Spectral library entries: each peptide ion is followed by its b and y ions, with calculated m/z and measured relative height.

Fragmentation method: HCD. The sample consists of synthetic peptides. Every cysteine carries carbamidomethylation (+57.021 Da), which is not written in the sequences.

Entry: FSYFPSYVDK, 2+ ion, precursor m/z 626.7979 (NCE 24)
147.113 1 y1,
235.108 28 b2,
262.140 3 y2,
354.682 5 y6^2,
361.208 2 y3,
398.171 22 b3,
428.216 3 y7^2,
509.748 6 y8^2,
524.271 2 y4,
545.239 6 b4,
611.304 3 y5,
708.356 100 y6,
855.425 39 y7,
1018.488 38 y8,
1105.520 16 y9

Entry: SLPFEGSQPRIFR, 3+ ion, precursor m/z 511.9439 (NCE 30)
175.119 4 y1,
201.123 7 b2,
218.139 2 y3^2,
445.245 78 b4,
480.772 23 y8^2,
545.294 65 y9^2,
618.828 81 y10^2,
667.354 100 y11^2

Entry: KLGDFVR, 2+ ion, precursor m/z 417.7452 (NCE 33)
175.119 50 y1,
242.186 4 b2,
274.187 4 y2,
421.256 39 y3,
536.283 4 y4,
593.304 100 y5,
706.388 92 y6

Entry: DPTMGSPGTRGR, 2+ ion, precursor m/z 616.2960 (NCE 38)
175.119 2 y1,
213.087 3 b2,
232.140 2 y2,
314.135 7 b3,
322.185 3 y6^2,
365.701 1 y7^2,
394.212 1 y8^2,
459.732 4 y9^2,
510.256 6 y10^2,
558.783 100 y11^2,
643.363 6 y6,
730.395 1 y7,
787.417 6 y8,
918.457 4 y9,
1019.505 2 y10

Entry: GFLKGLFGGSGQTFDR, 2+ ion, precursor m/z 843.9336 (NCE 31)
175.119 20 y1,
205.097 17 b2,
290.146 1 y2,
318.181 10 b3,
437.214 2 y3,
446.276 8 b4,
503.298 20 b5,
538.262 4 y4,
616.382 15 b6,
685.347 43 y13^2,
723.342 5 y6,
741.889 11 y14^2,
763.450 9 b7,
810.374 6 y7,
815.423 3 y15^2,
820.472 1 b8,
867.396 15 y8,
924.417 59 y9,
1071.485 70 y10,
1184.569 22 y11,
1241.591 100 y12,
1369.686 14 y13,
1512.748 1 b15

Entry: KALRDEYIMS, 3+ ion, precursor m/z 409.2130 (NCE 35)
106.050 100 y1,
200.139 2 b2,
237.090 12 y2,
292.679 5 b5^2,
313.223 2 b3,
357.201 22 b6^2,
438.732 64 b7^2,
469.325 4 b4,
495.274 14 b8^2,
584.352 5 b5,
713.394 23 b6,
876.457 52 b7,
989.541 9 b8

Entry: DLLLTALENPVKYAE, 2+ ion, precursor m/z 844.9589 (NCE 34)
148.060 22 y1,
219.098 23 y2,
229.118 100 b2,
342.202 98 b3,
382.161 7 y3,
455.286 17 b4,
510.256 30 y4,
556.334 14 b5,
627.371 19 b6,
706.377 27 y6,
740.455 12 b7,
820.420 11 y7,
869.498 10 b8,
949.463 7 y8,
983.541 11 b9,
1062.547 10 y9,
1080.594 4 b10,
1133.584 12 y10,
1179.662 5 b11,
1234.631 16 y11,
1347.715 6 y12,
1460.800 2 y13,
1470.820 5 b13

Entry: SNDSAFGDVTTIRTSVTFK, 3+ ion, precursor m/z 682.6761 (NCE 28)
147.113 8 y1,
202.082 28 b2,
294.181 5 y2,
317.109 21 b3,
395.229 9 y3,
404.141 6 b4,
475.178 4 b5,
577.332 6 y10^2,
622.247 2 b6,
682.377 60 y6,
684.380 8 y12^2,
712.891 68 y13^2,
786.425 100 y14^2,
821.944 55 y15^2,
865.460 44 y16^2,
922.973 49 y17^2,
1153.658 4 y10

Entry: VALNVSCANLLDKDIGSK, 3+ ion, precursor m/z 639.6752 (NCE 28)
147.113 3 y1,
171.113 33 b2,
234.145 2 y2,
284.197 8 b3,
291.166 9 y3,
398.240 9 b4,
404.250 17 y4,
497.308 5 b5,
519.277 4 y5,
551.809 2 y10^2,
587.327 4 y11^2,
647.372 9 y6,
667.343 19 y12^2,
710.859 100 y13^2,
760.393 53 y14^2,
762.399 7 y7,
817.414 90 y15^2,
873.956 73 y16^2,
875.483 9 y8,
909.475 35 y17^2,
988.567 4 y9,
1102.610 5 y10,
1173.647 6 y11,
1333.678 3 y12,
1420.710 8 y13

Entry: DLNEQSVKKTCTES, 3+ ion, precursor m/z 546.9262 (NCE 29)
106.050 5 y1,
229.118 12 b2,
343.161 1 b3,
520.258 2 y9^2,
584.287 6 y10^2,
648.809 14 y11^2,
705.830 100 y12^2,
725.313 2 y6,
762.372 2 y13^2,
767.364 7 b13^2,
853.408 2 y7,
1039.509 2 y9

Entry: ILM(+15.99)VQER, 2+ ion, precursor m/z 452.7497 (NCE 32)
175.119 70 y1,
227.175 29 b2,
304.162 10 y2,
339.666 3 y5^2,
374.211 10 b3,
396.208 10 y6^2,
432.220 29 y3,
531.289 88 y4,
678.324 100 y5,
791.408 38 y6